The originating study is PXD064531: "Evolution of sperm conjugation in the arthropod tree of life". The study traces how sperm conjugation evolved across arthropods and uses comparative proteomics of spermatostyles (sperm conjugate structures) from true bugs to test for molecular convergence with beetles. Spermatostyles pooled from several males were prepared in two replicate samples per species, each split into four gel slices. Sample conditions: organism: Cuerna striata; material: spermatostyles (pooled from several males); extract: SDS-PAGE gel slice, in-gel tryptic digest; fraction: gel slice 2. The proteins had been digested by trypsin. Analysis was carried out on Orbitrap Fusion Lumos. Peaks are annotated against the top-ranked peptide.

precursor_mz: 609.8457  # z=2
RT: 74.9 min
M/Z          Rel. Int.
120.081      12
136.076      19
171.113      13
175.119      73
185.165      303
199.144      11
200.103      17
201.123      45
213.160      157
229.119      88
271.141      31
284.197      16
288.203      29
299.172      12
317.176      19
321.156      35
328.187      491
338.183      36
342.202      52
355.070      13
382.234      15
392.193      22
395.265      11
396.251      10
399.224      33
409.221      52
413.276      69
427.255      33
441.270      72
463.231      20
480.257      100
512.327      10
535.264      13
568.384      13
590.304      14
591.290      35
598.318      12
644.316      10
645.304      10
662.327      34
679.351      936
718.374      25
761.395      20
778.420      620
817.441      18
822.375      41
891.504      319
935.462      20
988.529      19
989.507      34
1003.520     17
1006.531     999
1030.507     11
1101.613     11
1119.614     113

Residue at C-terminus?
The residue is arginine (R).

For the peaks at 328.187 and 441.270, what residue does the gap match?
The spacing comes out at 113.083. That corresponds to leucine or isoleucine (L/I), residue mass 113.084.

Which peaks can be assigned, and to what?
y9 at 1006.531 | y6 at 679.351 | y7 at 778.420 | b3 at 328.187 | y8 at 891.504 | a2 at 185.165 | b2 at 213.160 | y10 at 1119.614 | y4 at 480.257 | internal-LD at 229.119 | y1 at 175.119 | b4 at 441.270 | a4 at 413.276 | internal-LDL at 342.202 | y3 at 409.221 | internal-LD-CO at 201.123 | y2 at 338.183 | y5-NH3 at 591.290 | y2-NH3 at 321.156 | y9-NH3 at 989.507 | y6-NH3 at 662.327 | internal-DLVA at 399.224 | internal-AQA at 271.141 | y3-NH3 at 392.193 | y4-NH3 at 463.231 | y7-NH3 at 761.395 | Imm-Y at 136.076 | y9-H2O at 988.529 | internal-AQ at 200.103 | internal-LVA at 284.197 | internal-VA at 171.113 | internal-VAQ at 299.172 | y10-H2O at 1101.613

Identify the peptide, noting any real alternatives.
* VLDLVAQAAYR (99%)